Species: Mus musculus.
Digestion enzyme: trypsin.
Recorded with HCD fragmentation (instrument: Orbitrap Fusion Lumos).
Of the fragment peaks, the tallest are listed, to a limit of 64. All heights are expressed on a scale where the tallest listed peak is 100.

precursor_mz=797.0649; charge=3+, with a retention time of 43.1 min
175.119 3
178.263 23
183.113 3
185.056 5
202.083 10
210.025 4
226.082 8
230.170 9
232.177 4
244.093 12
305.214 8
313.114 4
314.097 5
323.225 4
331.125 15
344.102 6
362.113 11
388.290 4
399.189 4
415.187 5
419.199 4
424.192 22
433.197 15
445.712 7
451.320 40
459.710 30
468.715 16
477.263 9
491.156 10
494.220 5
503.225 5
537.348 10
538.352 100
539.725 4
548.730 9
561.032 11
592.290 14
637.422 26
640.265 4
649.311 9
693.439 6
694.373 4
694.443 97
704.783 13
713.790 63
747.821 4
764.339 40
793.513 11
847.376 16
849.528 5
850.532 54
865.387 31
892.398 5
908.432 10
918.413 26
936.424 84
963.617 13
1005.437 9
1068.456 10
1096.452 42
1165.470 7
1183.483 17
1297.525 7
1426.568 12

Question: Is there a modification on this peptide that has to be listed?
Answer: Affirmative: a TMTpro tag on the N-terminus, deamidation on N3, carbamidomethylation on C8 and a TMTpro tag on K18.

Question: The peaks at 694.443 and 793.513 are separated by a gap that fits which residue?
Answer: Here the gap is 99.070, a match for valine (V) with its residue mass of 99.068.

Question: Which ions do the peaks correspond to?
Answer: 202.08 int SN, 226.08 int NE-H2O, 244.09 int NE, 305.21 whole tag, 313.11 int SNE-H2O, 331.13 int SNE, 344.10 int C(+57.02)SN-H2O, 362.11 int C(+57.02)SN, 451.32 y1, 477.26 b2, 491.16 int C(+57.02)SNE, 538.35 y2, 592.29 b3, 637.42 y3, 649.31 b4, 694.44 y4, 764.34 b5, 793.51 y5, 847.38 b6-H2O, 850.53 y6, 865.39 b6, 908.43 a7, 918.41 b7-H2O, 936.42 b7, 963.62 y7, 1068.46 a8, 1096.45 b8, 1165.47 b9-H2O, 1183.48 b9, 1297.53 b10, 1426.57 b11

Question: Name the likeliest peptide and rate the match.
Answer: (+304.21)-GDN(+0.98)GDTAC(+57.02)SNEIGVGVSK(+304.21)
Reliability: confident